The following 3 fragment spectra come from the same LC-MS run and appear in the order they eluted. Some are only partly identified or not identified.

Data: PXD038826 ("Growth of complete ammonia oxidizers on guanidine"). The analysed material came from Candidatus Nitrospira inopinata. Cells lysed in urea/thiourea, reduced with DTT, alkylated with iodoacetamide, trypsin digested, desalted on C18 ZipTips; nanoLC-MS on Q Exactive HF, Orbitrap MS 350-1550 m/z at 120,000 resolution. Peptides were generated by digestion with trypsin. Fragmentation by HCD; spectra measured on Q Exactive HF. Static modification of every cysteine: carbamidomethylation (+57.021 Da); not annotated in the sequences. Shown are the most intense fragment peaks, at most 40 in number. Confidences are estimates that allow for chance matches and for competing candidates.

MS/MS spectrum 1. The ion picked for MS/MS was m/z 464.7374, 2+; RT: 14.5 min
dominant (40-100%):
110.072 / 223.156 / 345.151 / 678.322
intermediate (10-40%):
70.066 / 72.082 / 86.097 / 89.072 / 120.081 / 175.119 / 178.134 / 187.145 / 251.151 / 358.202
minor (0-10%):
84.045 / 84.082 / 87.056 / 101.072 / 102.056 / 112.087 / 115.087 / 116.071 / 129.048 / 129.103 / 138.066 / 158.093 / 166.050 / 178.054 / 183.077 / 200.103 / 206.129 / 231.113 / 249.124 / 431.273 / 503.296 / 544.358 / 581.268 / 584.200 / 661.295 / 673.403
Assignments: y1 +R at 175.119, y5 at 581.268, y6 +P at 678.322, b2 +HI at 251.151, y1-NH3 at 158.093, y6-NH3 at 661.295, a2 at 223.156, imm(P) at 70.066, imm(L/I) at 86.097, imm(H) at 110.072, imm(R-NH3) at 112.087, imm(F) at 120.081
Interpretation: HIPDGSFR (tentative)

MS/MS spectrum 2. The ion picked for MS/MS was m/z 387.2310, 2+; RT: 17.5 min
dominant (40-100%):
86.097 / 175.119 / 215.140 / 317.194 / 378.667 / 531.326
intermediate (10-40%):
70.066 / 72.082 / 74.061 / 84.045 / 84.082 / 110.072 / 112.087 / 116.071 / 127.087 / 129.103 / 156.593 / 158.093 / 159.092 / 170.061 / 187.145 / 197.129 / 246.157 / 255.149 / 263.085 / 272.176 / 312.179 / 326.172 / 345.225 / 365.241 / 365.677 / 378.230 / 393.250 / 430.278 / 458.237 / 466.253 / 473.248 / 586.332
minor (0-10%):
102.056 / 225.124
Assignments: y1 +R at 175.119, y2 +A at 246.157, y3 +A at 317.194, y4 +I at 430.278, y5 +T at 531.326, y1-NH3 at 158.093, b2-H2O at 225.124, b3-H2O at 326.172, a1 at 102.056, a2 at 215.140, imm(T) at 74.061, imm(E-H2O) at 84.045, imm(L/I) at 86.097, imm(R-NH3) at 112.087
Interpretation: ELTIAAR (good)
Modified residues: none | Mass error: +4.1 ppm | Stretches of unproven order: E1-L2

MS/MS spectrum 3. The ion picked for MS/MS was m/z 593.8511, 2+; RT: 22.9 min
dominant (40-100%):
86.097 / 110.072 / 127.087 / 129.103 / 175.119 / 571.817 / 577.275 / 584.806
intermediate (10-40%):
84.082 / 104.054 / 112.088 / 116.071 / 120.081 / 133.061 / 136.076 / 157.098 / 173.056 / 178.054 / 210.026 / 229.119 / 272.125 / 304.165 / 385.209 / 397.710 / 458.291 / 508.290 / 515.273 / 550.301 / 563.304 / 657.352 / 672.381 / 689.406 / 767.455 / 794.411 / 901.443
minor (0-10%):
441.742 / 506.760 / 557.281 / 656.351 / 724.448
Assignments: y1 +R at 175.119, y6 at 689.406, y8++ +LI at 458.291, b2 +GV at 157.098, b3 +D at 272.125, b4 +L at 385.209, y6-NH3 at 672.381, a2 at 129.103, imm(L/I) at 86.097, imm(R-NH3) at 112.088
Interpretation: GVDLIVASTRR (fair)